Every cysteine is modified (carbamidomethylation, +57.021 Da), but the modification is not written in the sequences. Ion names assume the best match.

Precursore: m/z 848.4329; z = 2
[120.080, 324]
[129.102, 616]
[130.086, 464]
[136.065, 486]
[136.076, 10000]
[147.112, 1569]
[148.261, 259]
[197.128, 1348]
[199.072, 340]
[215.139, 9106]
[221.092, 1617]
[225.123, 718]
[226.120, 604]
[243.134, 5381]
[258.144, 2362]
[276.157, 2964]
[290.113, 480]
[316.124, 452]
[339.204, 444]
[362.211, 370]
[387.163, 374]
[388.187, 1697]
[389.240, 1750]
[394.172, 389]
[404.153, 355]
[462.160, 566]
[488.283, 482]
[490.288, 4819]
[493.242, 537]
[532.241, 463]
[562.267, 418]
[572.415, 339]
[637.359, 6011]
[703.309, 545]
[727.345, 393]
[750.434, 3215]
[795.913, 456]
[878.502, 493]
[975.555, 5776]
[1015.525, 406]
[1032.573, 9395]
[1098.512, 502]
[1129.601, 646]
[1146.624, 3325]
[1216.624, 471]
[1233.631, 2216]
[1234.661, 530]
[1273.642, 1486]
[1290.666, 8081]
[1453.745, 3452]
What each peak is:
136.076 immonium Y
1032.573 y9
215.139 a2
1290.666 y12
637.359 y5
975.555 y8
243.134 b2
490.288 y4
1453.745 y13
1146.624 y10
750.434 y6
276.157 y2
258.144 y2-H2O
1233.631 y11
389.240 y3
388.187 b3-H2O
221.092 internal YG
147.112 y1
1273.642 y12-NH3
225.123 b2-H2O
1129.601 y10-NH3
129.102 y1-H2O
226.120 internal PQ
703.309 b7-H2O
878.502 y7
488.283 y8 2+
1216.624 y11-NH3
130.086 y1-NH3
532.241 b5-H2O
316.124 internal GSNG
339.204 internal PQL
362.211 internal LFT
120.080 immonium F
Candidate sequences: {"ELYGSNGPQLFTIEK": "99%"}
Intensity explained: 92%
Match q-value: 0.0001
Neutral mass: 1694.851 Da
Order not fixed by the main ion series: E1-L2

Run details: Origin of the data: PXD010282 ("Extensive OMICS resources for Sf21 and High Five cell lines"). The study's record names Spodoptera frugiperda and Trichoplusia ni. Enzymatic digestion was performed using trypsin. The software merged each recognised isotope cluster into one peak at charge 1.